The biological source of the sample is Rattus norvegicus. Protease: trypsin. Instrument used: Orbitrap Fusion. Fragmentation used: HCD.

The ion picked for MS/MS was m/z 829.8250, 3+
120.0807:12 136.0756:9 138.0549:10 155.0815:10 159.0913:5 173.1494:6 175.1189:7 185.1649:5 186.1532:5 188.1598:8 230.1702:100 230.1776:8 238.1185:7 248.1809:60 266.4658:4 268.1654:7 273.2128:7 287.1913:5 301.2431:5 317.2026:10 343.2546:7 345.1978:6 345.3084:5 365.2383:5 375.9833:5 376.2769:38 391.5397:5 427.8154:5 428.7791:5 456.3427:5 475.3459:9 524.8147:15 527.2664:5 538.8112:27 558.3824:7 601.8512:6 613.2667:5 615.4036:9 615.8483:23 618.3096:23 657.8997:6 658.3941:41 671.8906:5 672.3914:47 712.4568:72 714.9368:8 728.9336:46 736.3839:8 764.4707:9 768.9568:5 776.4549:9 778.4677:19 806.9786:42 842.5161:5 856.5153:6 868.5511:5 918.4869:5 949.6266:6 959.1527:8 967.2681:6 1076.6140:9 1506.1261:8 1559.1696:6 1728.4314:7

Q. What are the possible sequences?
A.
* [TMT6plex]-SWDTK[TMT6plex]PGLLVGVPGM[Oxidation]VK[TMT6plex] | confident

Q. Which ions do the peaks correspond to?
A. y_1 +K[TMT6plex] (376.2769), y_2 +V (475.3459), y_5 +PGM[Oxidation] (776.4549), y_11 2+ (657.8997), b_1 +[TMT6plex]-S (317.2026), b_3 +WD (618.3096), b_5 +TK[TMT6plex] (1076.6140), b_5 2+ (538.8112), b_7 2+ +PG (615.8483), b_8 2+ +L (672.3914), b_9 2+ +L (728.9336), b_10 2+ +V (778.4677), b_11 2+ +G (806.9786), b_12 2+ +V (856.5153), y_3-CH4SO (558.3824), y_4-CH4SO (615.4036), y_5-CH4SO (712.4568), y_7-CH4SO (868.5511), int. PGL (268.1654), Imm-W (159.0913), intact tag (230.1702)

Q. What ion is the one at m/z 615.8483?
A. The ion b_7 2+ accounts for m/z 615.8483: the first 7 residues (SWDTKPG), charge 2+.

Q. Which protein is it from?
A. Glutathione hydrolase 7 (Ggt7, Q99MZ4), residues 221 to 237.

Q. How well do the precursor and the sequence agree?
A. Calculation gives m/z 829.8253, hence an error of -0.3 ppm.